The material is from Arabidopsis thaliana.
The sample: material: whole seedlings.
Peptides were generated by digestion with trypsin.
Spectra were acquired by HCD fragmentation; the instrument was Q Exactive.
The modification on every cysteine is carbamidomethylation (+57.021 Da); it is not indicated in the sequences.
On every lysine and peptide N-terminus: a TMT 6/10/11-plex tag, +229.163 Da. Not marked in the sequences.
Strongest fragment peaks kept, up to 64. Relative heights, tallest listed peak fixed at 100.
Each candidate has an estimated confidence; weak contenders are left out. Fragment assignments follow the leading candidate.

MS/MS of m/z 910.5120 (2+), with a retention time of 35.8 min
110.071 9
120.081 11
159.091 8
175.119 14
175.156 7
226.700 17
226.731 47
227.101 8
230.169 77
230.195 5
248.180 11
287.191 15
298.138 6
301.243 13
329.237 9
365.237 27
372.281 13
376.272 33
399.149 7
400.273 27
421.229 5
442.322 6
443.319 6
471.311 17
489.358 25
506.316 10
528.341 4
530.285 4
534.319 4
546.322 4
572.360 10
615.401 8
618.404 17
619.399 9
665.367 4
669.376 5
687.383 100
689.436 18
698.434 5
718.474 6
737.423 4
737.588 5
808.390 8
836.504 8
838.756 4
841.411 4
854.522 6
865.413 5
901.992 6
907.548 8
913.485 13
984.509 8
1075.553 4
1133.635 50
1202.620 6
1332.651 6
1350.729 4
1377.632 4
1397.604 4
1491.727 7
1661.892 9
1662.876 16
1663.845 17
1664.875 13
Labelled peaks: imm(F) (120.081), internal PE (227.101), whole tag (230.169), b1 (287.191), internal PEA (298.138), a2 (372.281), y1 (376.272), b2 (400.273), a3 (443.319), b3 (471.311), y2 (489.358), b4 (572.360), y3 (618.404), y3 isotope (619.399), b5-H2O (669.376), b5 (687.383), y4 (689.436), y5 (836.504), parent-NH3 2+ (901.992), y6 (907.548), b7 (913.485), b8 (984.509), y8 (1133.635), b10 (1202.620)
Proposed sequence: GLATDPEAFAELK
Conf.: near certain, 99%
Also possible: -
Chemical formula: C77[13C]8H136N16[15N]2O25
Monoisotopic mass: 1819.0133 Da
Matched intensity: 58%
Bonds covered: 11 of 12
Peptide ends: one end was not made by the enzyme
Order not fixed by the main ion series: P6-E7